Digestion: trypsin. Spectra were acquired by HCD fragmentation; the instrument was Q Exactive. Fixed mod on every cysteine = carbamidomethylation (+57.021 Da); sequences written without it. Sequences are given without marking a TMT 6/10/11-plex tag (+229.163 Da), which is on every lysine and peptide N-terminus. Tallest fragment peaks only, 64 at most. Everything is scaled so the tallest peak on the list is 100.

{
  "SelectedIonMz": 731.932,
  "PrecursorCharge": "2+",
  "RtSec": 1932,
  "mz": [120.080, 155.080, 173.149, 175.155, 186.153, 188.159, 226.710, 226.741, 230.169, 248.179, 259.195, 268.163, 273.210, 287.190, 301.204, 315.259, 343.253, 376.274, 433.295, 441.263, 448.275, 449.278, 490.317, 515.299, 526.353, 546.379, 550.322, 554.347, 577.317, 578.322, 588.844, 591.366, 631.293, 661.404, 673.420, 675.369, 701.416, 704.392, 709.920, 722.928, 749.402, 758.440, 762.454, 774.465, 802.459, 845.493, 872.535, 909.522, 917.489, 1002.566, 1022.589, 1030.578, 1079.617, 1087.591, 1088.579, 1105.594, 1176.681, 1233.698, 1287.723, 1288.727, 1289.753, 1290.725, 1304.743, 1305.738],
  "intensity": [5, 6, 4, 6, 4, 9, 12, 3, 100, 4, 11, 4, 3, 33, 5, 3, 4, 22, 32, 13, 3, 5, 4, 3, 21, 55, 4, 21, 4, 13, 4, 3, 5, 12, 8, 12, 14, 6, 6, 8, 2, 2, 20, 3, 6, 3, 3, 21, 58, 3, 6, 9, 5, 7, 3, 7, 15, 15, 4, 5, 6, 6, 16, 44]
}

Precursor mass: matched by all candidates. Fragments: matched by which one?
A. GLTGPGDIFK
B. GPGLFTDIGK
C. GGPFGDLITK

Option B: GPGLFTDIGK.

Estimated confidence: 0.99
Annotation:
376.274  y1 +K
433.295  y2 +G
546.379  y3 +I
661.404  y4 +D
762.454  y5 +T
909.522  y6 +F
1079.617  y8 +GL
1176.681  y9 +P
588.844  y9 2+
287.190  b1 +G
441.263  b3 +PG
554.347  b4 +L
701.416  b5 +F
802.459  b6 +T
917.489  b7 +D
1030.578  b8 +I
1087.591  b9 +G
259.195  a1
526.353  a4
673.420  a5
774.465  a6
1002.566  a8
722.928  p-H2O 2+
155.080  int PG
268.163  int PGL
120.080  immonium F
230.169  whole tag
1088.579  b9 iso1